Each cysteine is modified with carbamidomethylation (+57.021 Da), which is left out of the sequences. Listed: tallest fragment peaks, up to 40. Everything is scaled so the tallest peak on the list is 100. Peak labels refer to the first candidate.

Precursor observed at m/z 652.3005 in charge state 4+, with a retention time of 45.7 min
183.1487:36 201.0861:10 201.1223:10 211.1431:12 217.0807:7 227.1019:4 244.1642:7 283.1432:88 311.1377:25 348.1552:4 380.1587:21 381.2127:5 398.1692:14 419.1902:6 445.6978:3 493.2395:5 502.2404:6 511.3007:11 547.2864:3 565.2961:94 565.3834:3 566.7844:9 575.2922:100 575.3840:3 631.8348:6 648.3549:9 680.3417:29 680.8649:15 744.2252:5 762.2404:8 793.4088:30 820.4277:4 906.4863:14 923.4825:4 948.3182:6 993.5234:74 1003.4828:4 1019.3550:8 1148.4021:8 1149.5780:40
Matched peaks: 511.3007 y4, 648.3549 y5, 923.4825 y7, 1149.5780 y9, 575.2922 y9++, 631.8348 y10++, 217.0807 b2, 762.2404 b7, 948.3182 b8, 1019.3550 b9, 1148.4021 b10, 566.7844 y9-NH3++, 744.2252 b7-H2O, 565.2961 int(PIPEQ)
Possible sequences:
1) TDEEDGDWAEVPIPEQFHHNIK, high, 90%
Mods: none
Chemical formula: C115H164N30O40
Explained intensity: 42%
Bonds covered: 10 of 21
Species: Toxoplasma gondii
Precursor neutral mass: 2605.173 Da
Order not shown by the fragments: T1-D2, E3-D7, V11-P12, P14-E15, Q16-F17, H19-K22

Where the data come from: The material is from Toxoplasma gondii GT1. The protein sample was treated with trypsin for digestion. MS used: Q Exactive Plus.